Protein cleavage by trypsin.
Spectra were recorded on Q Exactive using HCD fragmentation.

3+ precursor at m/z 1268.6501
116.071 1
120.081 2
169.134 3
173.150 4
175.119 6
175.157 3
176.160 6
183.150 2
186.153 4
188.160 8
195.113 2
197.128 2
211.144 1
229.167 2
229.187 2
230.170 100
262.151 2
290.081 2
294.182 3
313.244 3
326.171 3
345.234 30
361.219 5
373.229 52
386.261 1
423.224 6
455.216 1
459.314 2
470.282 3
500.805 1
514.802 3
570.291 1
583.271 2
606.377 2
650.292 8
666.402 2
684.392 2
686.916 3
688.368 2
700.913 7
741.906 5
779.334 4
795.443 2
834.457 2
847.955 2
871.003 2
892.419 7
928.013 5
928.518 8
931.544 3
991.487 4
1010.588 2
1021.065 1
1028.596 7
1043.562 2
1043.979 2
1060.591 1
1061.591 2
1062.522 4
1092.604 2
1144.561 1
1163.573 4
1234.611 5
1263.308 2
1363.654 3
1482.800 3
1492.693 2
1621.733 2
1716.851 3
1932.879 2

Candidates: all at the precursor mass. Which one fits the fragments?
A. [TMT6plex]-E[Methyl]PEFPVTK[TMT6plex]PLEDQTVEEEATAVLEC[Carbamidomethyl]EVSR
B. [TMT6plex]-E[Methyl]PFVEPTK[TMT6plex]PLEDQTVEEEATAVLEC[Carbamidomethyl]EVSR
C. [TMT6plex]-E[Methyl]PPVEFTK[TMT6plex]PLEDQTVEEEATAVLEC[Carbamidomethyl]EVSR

C, [TMT6plex]-E[Methyl]PPVEFTK[TMT6plex]PLEDQTVEEEATAVLEC[Carbamidomethyl]EVSR. b and y ions matched in the spectrum: 18 for A, 18 for B and 20 for C.

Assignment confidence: highly likely, 90%
Explained peaks: 120.081 -> immonium F; 169.134 -> int(PV-CO); 175.119 -> y1+; 183.150 -> int(PL-CO); 195.113 -> int(PP); 197.128 -> int(PV); 211.144 -> int(PL); 230.170 -> tag ion; 262.151 -> y2+; 290.081 -> int(EC[Carbamidomethyl]); 294.182 -> int(PPV); 326.171 -> int(PVE); 345.234 -> a1+; 361.219 -> y3+; 373.229 -> b1+; 423.224 -> int(PPVE); 455.216 -> int(PLED); 459.314 -> int(TK[TMT6plex]); 470.282 -> b2+; 570.291 -> int(PPVEF); 583.271 -> int(PLEDQ); 606.377 -> int(FTK[TMT6plex]); 650.292 -> y5+; 666.402 -> b4+; 700.913 -> b8++; 779.334 -> y6+; 795.443 -> b5+; 892.419 -> y7+; 928.013 -> b12++; 928.518 -> b12++ 13C; 931.544 -> int(PVEFTK[TMT6plex]); 991.487 -> y8+; 1043.562 -> b7+; 1062.522 -> y9+; 1163.573 -> y10+; 1234.611 -> y11+; 1363.654 -> y12+; 1492.693 -> y13+; 1621.733 -> y14+; 1932.879 -> y17-NH3+